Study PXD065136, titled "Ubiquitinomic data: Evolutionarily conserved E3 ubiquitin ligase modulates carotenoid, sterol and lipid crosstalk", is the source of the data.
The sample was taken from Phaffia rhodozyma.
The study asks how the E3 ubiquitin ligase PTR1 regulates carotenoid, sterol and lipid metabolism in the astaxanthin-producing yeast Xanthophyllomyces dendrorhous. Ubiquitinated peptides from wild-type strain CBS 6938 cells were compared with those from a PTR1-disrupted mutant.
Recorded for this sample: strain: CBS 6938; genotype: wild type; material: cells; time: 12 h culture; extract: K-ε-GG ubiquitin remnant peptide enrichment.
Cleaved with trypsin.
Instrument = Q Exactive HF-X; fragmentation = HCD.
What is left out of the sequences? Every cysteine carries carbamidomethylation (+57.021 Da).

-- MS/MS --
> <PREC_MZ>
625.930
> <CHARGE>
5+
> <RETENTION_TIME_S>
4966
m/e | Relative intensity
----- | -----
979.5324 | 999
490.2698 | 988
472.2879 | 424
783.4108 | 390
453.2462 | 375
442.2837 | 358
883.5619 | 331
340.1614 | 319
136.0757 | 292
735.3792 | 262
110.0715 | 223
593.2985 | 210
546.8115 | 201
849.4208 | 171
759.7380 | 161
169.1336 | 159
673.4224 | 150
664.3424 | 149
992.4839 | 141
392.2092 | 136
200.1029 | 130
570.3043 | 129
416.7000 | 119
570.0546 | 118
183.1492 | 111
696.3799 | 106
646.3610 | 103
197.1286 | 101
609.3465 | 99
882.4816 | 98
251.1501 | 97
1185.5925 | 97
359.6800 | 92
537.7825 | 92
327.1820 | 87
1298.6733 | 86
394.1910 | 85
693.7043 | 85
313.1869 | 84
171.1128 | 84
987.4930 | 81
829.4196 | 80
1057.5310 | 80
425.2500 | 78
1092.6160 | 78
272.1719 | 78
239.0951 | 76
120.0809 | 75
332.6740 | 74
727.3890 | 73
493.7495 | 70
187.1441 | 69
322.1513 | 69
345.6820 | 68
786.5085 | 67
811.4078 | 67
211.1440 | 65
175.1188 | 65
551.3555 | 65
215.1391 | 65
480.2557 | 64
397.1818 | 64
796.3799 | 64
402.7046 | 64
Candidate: TTHLPNANPTSSYHSLLAQLPVSSHPSLR
Certainty: very high
Modified residues: none
Molecular formula: C137H217N41O43
Bond coverage: 16 of 28
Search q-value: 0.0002
Protein match: Cytoplasmic tRNA 2-thiolation protein 2 (NCS2, A0A0F7SFG4)
Residues: 194-222
Observed mass: 3124.614 Da
Residues the ladder does not order: T1-H3, P5-N6, S11-L17, A18-Q19, P26-L28
What each peak is: 110.0715 immonium H; 136.0757 immonium Y; 169.1336 PV-CO internal; 175.1188 y1; 183.1492 LP-CO internal; 197.1286 PV internal; 200.1029 AQ internal; 211.1440 LP internal; 251.1501 HL internal; 313.1869 LAQ internal; 322.1513 b3-H2O; 327.1820 y9+++; 332.6740 b6++; 340.1614 b3; 359.6800 b7-NH3++; 392.2092 y7++; 397.1818 PNAN internal; 416.7000 b8-NH3++; 425.2500 a4; 453.2462 b4; 472.2879 y4; 490.2698 y9++; 546.8115 y10++; 609.3465 y5; 646.3610 y12++; 664.3424 b6; 693.7043 y19+++; 696.3799 y6; 727.3890 y20+++; 735.3792 b7; 759.7380 y21+++; 783.4108 y7; 849.4208 b8; 882.4816 y8; 979.5324 y9; 1092.6160 y10